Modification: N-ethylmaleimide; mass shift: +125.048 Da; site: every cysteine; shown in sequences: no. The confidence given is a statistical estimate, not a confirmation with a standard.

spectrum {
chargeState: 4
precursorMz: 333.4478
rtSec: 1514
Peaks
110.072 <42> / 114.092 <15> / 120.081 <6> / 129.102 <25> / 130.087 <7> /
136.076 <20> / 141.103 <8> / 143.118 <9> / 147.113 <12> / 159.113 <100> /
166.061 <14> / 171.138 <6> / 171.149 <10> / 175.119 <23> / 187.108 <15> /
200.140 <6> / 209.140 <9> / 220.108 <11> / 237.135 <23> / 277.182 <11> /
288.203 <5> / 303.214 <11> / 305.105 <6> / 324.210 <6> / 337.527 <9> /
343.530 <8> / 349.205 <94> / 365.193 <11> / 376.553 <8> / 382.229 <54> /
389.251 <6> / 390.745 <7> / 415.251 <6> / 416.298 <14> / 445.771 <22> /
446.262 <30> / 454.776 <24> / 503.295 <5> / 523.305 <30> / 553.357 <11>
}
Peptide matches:
#1 SVVHQVQHIKR (prob. 99%)
Error: -0.6 ppm
Backbone bonds with an ion: 9 of 10
Protein match: DNA-directed RNA polymerase I subunit RPA1 (RpI1, P91875)
Location: 1477-1487
Organism: Drosophila melanogaster
Neutral mass: 1329.762 Da
Stretches of unproven order: V6-Q7
Fragment matches: 110.07: imm(H) | 159.11: a2 | 175.12: y1 | 187.11: b2 | 200.14: y3-NH3(2+) | 209.14: internal-VH-CO | 237.14: internal-VH | 277.18: y4(2+) | 303.21: y2 | 343.53: b9(3+) | 349.21: y8(3+) | 365.19: internal-VHQ | 382.23: y9(3+) | 390.75: y6(2+) | 415.25: y10(3+) | 416.30: y3 | 446.26: y7-NH3(2+) | 454.78: y7(2+) | 523.31: y8(2+) | 553.36: y4

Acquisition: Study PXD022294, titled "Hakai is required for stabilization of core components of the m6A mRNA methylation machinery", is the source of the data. The sample originates from Drosophila melanogaster. Experimental condition: strain: S2R+; material: cells; genotype: control knockdown (lacZ dsRNA). Digestion protease: trypsin. Fragment spectra were generated by HCD and measured on Q Exactive Plus.